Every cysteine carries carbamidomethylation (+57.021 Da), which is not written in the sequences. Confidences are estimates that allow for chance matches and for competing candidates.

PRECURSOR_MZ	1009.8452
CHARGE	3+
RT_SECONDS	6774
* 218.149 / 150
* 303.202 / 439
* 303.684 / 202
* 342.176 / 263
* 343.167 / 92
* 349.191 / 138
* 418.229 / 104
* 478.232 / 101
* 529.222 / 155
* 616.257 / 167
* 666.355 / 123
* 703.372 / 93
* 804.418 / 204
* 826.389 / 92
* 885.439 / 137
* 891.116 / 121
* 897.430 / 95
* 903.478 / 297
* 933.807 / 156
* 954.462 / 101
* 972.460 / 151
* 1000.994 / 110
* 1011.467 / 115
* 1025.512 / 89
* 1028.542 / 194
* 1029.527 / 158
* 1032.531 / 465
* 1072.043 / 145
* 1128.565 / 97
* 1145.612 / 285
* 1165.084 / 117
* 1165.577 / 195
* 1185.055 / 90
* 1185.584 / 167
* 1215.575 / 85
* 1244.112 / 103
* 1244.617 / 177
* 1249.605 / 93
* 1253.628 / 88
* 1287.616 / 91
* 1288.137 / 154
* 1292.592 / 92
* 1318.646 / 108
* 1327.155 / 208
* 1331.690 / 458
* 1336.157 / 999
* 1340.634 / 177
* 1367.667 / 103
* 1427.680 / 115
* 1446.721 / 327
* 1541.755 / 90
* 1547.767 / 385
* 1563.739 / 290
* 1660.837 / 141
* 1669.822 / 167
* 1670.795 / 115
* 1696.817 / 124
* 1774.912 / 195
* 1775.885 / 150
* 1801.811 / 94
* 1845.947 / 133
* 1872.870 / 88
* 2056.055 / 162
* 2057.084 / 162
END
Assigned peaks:
303.20: y3
418.23: y4
703.37: y6
804.42: y7
903.48: y8
1032.53: y9
1145.61: y10
1331.69: y11
666.36: y11++
1446.72: y12
1547.77: y13
1660.84: y14
1774.91: y15
1845.95: y16
2056.06: y18
1028.54: y18++
1072.04: y19++
1165.08: y21++
1244.11: y23++
1287.62: y24++
1336.16: y25++
933.81: y26+++
885.44: b9
972.46: b10
1253.63: b13
1367.67: b14
1696.82: b17
1327.16: y25-H2O++
954.46: b10-H2O
1165.58: b12-NH3
529.22: int PSGTGE
1244.62: y23++ M+1
Plausible peptides:
1. DIKPSGTGESPLANLTDWLEVTREDGVK (confidence 99%)
Bonds covered: 20 of 27
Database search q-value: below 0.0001
Protein match: Leucine--tRNA ligase (leuS, Q8DS85)
Position in protein: 456-483
Protein's organism: Streptococcus mutans
Neutral mass: 3026.514 Da

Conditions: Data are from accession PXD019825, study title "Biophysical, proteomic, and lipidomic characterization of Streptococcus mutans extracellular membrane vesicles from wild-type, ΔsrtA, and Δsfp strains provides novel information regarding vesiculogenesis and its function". Sample origin: Streptococcus mutans serotype C. Sample details: material: cytoplasmic membrane; medium: Terleckyj defined medium; genotype: wild type. Digestion of the proteins employed trypsin. The spectra were recorded on Q Exactive HF.